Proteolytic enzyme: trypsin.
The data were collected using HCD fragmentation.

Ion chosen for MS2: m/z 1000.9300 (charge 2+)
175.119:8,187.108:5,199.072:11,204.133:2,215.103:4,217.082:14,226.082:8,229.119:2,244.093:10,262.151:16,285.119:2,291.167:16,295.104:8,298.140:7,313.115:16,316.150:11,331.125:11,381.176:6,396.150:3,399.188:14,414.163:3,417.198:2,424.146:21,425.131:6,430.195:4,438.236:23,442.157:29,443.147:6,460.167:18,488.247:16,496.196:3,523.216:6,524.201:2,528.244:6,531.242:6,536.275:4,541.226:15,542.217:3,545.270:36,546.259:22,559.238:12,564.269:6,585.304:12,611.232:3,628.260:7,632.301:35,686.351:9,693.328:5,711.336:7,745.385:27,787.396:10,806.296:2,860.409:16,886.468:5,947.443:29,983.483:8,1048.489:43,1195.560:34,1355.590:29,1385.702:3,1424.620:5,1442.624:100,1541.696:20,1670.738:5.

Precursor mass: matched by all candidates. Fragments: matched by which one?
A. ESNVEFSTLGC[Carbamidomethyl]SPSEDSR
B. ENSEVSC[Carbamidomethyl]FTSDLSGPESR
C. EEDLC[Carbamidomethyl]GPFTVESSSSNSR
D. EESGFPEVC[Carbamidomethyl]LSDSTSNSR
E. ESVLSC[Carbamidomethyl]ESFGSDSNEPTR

ENSEVSC[Carbamidomethyl]FTSDLSGPESR, labeled B.

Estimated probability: 99%
Ion assignments: {"175.119": "y1", "187.108": "internal VS", "199.072": "internal SE-H2O", "217.082": "internal SE", "226.082": "b2-H2O", "229.119": "internal EV", "244.093": "b2", "262.151": "y2", "298.140": "internal SEV-H2O", "313.115": "b3-H2O", "316.150": "internal SEV", "331.125": "b3", "417.198": "internal TSDL", "430.195": "internal NSEV", "442.157": "b4-H2O", "460.167": "b4", "488.247": "y4", "528.244": "y5-NH3", "531.242": "a5", "541.226": "b5-H2O", "545.270": "y5", "559.238": "b5", "628.260": "b6-H2O", "632.301": "y6", "745.385": "y7", "806.296": "b7", "860.409": "y8", "947.443": "y9", "1048.489": "y10", "1195.560": "y11", "1355.590": "y12", "1424.620": "y13-H2O", "1442.624": "y13", "1541.696": "y14", "1670.738": "y15"}